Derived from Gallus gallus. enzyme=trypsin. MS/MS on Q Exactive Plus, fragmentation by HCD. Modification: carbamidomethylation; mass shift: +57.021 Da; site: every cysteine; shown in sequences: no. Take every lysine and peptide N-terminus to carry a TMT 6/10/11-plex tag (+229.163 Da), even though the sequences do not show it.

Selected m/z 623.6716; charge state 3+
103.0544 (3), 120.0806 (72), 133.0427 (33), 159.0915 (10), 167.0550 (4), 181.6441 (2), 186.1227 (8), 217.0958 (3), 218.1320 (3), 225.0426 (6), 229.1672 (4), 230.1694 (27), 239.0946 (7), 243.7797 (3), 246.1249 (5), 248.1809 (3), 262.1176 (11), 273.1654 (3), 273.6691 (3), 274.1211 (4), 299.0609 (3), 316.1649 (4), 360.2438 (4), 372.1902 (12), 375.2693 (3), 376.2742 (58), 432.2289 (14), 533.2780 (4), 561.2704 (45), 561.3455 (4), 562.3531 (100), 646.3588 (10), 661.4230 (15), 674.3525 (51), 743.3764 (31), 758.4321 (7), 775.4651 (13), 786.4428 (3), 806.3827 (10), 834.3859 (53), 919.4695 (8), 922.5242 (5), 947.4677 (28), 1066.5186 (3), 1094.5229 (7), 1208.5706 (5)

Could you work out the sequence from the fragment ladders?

Since the precursor at m/z 623.6716 has charge 3+, its neutral mass is 1867.993 Da.

Start at 19.018 (water plus a proton) and follow the y series from the C-terminus:
y1 376.2742: +357.2564 = K(+229.16)
y2 562.3531: +186.0789 = W
y3 661.4230: +99.0699 = V
y4 775.4651: +114.0421 = N
y5 922.5242: +147.0591 = F
The whole peptide (MH+) lies 946.48 above the last y ion, matching a gap of unknown composition

b ions, from the N-terminus, starting at a proton (1.007):
b2 432.2289: +431.2216 = a gap that fits A + M, or D + S, after taking off the terminal +229.16 (order open)
b3 561.2704: +129.0415 = E
b4 674.3525: +113.0821 = L/I
b5 834.3859: +160.0334 = C(+57.02)
b6 947.4677: +113.0818 = L/I
b7 1094.5229: +147.0552 = F
b8 1208.5706: +114.0477 = N
Mass difference, last b ion to MH+ minus H2O: 642.42 = a gap of unknown composition

Sequence with mass gaps: <gap 431.2216>ELCLFNVWK. L is written for L/I.

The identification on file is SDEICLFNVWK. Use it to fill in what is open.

431.2216 = [+229.1629]-SD (calculated 431.222)
Whole peptide: calculated 1867.991 Da, measured 1867.993.

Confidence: 99%
Annotation: 120.0806 -> imm(F), 133.0427 -> imm(C(cam)), 159.0915 -> imm(W), 230.1694 -> tag ion, 246.1249 -> internal IC-CO, 262.1176 -> internal FN, 273.1654 -> y2-NH3++, 274.1211 -> internal IC, 376.2742 -> y1, 432.2289 -> b2, 533.2780 -> a3, 561.2704 -> b3, 562.3531 -> y2, 646.3588 -> y8-NH3++, 661.4230 -> y3, 674.3525 -> b4, 758.4321 -> y4-NH3, 775.4651 -> y4, 834.3859 -> b5, 919.4695 -> a6, 922.5242 -> y5, 947.4677 -> b6, 1094.5229 -> b7, 1208.5706 -> b8